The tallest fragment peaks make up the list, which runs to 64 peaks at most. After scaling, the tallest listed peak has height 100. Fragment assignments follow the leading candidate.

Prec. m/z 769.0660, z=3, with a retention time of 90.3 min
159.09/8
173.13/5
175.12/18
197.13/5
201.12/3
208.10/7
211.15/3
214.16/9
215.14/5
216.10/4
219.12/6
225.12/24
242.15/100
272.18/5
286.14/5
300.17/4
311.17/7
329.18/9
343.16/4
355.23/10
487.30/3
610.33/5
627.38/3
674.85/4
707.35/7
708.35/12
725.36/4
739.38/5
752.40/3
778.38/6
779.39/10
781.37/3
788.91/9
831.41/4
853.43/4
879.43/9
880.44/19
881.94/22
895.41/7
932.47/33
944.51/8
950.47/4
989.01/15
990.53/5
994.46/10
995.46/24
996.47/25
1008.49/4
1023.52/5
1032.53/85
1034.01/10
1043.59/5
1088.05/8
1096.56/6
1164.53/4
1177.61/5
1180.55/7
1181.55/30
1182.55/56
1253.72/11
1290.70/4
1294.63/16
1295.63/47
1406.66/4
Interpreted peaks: y1+ +R (175.12), y4+ +QAL (487.30), y8+ (950.47), y10++ +IR (610.33), y11++ +E (674.85), y12++ +E (739.38), y13++ +V (788.91), y14++ +E (853.43), y15++ +G (881.94), y16++ +T (932.47), y17++ +L (989.01), y18++ +S (1032.53), y19++ +Q (1096.56), b2+ +IQ (242.15), b3+ +S (329.18), y18-H2O++ (1023.52), y19-NH3++ (1088.05), b2-NH3+ (225.12), b3-H2O+ (311.17), a2+ (214.16), int SL-CO (173.13), int LT-H2O (197.13), int SL (201.12), int LT (215.14), int QS (216.10), int GEV (286.14)
Candidate peptides:
1. IQSLTGEVEEIRGNYEQALR	confident, 99%
Modified residues: none; Elemental formula: C98H161N29O35; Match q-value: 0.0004; Precursor neutral mass: 2304.176 Da; Residues whose order the peaks leave open: I11-R12, G13-E16, Q17-L19

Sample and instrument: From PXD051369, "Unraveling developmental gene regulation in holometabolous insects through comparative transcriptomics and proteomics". Source organism: Bombyx mori. Sample details: material: whole animal; time: pupa, day 3 post-pupation; stage: pupa. Proteins were proteolysed with trypsin. Fragment spectra were generated by HCD and measured on Orbitrap Exploris 480.